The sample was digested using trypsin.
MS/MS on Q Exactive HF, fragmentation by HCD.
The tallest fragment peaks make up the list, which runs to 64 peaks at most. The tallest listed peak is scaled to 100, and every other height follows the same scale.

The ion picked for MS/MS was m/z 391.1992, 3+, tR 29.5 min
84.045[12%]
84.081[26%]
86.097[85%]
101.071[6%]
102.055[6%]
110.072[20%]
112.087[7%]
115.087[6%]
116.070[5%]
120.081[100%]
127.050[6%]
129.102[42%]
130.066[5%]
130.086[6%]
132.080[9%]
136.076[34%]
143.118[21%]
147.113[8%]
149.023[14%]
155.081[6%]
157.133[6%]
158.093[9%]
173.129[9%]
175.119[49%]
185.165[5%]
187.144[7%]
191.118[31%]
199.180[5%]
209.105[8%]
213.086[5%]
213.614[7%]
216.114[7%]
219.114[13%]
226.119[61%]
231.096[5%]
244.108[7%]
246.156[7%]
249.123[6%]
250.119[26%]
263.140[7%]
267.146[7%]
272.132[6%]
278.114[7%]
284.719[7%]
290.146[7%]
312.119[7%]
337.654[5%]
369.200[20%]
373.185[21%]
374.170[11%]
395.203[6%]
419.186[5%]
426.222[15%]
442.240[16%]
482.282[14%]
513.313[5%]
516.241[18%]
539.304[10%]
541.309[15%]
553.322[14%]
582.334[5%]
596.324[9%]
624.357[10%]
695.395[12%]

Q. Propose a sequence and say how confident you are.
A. AFEEAAALGHR, 99%

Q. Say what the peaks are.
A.
84.045 → imm(E-H2O)
86.097 → imm(L/I)
102.055 → imm(E)
110.072 → imm(H)
112.087 → imm(R-NH3)
120.081 → imm(F)
158.093 → y1-NH3
175.119 → y1
191.118 → a2
219.114 → b2
369.200 → y3
482.282 → y4
553.322 → y5
624.357 → y6
695.395 → y7

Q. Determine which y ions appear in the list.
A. y1, y3, y4, y5, y6 and y7.